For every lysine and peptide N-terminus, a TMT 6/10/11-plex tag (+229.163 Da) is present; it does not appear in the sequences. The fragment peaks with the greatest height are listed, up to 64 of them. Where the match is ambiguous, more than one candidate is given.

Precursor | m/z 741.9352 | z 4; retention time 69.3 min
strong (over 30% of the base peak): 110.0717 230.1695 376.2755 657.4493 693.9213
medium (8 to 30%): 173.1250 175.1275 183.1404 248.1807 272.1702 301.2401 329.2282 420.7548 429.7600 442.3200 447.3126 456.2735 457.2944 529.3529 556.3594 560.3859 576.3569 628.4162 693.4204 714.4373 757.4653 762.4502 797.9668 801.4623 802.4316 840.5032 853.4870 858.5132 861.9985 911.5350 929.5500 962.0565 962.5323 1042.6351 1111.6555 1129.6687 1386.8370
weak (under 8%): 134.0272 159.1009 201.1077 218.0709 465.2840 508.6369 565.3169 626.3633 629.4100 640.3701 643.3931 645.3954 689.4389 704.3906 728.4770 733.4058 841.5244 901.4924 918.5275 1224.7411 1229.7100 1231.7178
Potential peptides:
  VLSVETALSIQAHPNKELAEK (0.98)
PTMs: only the fixed ones
Molecular formula: C124[13C]12H229N30[15N]3O39
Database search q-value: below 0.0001
Observed mass: 2963.712 Da
Residues the ladder does not order: V1-L2, V4-E5, N15-E17, A19-E20
Annotated peaks: 110.07 = imm H; 230.17 = whole tag; 301.24 = a1; 376.28 = y1; 442.32 = b2; 508.64 = y9^3+; 529.35 = b3; 576.36 = y3; 645.40 = y7^2+; 689.44 = y4; 693.92 = y8^2+; 714.44 = NKEL internal; 757.47 = b5; 762.45 = y9^2+; 797.97 = y10^2+; 801.46 = y5-NH3; 840.50 = b6-H2O; 853.49 = y11-NH3^2+; 858.51 = b6; 862.00 = y11^2+; 911.54 = b7-H2O; 929.55 = b7; 962.06 = y13^2+; 1042.64 = b8; 1111.66 = b9-H2O; 1129.67 = b9; 1224.74 = b10-H2O; 1386.84 = y8

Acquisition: The sample was prepared from Equus caballus. The sample: strain: Warmblood; material: gluteus medius muscle; mixed groups: myofibrillar myopathy and control horses in one TMT10 set; extract: RIPA buffer protein extract, tryptic peptides. The proteins were cleaved with trypsin. The instrument in this experiment was Q Exactive HF.